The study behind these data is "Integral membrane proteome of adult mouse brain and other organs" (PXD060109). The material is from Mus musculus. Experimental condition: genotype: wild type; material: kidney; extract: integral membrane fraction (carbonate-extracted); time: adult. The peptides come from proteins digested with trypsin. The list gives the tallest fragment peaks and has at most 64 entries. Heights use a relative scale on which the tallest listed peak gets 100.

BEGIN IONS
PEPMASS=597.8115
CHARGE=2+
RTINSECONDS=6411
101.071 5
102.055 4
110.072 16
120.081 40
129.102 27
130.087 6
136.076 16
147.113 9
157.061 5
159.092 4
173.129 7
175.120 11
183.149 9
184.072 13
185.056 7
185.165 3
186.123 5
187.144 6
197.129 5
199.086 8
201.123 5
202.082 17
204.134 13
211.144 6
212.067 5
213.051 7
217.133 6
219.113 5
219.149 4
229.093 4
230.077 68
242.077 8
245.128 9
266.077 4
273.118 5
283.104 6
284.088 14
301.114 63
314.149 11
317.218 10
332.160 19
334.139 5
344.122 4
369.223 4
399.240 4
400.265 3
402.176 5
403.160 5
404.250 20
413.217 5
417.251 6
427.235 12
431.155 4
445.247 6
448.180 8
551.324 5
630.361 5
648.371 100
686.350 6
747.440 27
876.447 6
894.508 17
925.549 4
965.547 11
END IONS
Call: NDAFVPFSIGK
Estimated confidence: 99%
Formula: C56H83N13O16; Precursor error: +0.3 ppm; Intensity explained: 74%; Bonds covered: 9 of 10; Protein's organism: Mus musculus; Neutral mass: 1193.608 Da; Stretches of unproven order: N1-D2
Peak identities: y1 (147.113) | y2 (204.134) | y3 (317.218) | y4 (404.250) | y5 (551.324) | y6 (648.371) | y7 (747.440) | y8 (894.508) | y9 (965.547) | b2 (230.077) | b3 (301.114) | b4 (448.180) | y1-H2O (129.102) | y1-NH3 (130.087) | y2-H2O (186.123) | y6-H2O (630.361) | b2-H2O (212.067) | b2-NH3 (213.051) | b3-H2O (283.104) | b3-NH3 (284.088) | b4-NH3 (431.155) | a2 (202.082) | a3 (273.118) | int SI-CO (173.129) | int VP (197.129) | int SI (201.123) | int PF-CO (217.133) | int AF (219.113) | int PF (245.128) | int PFS-H2O (314.149) | int PFS (332.160) | int DAF (334.139) | int PFSI (445.247) | immonium F (120.081)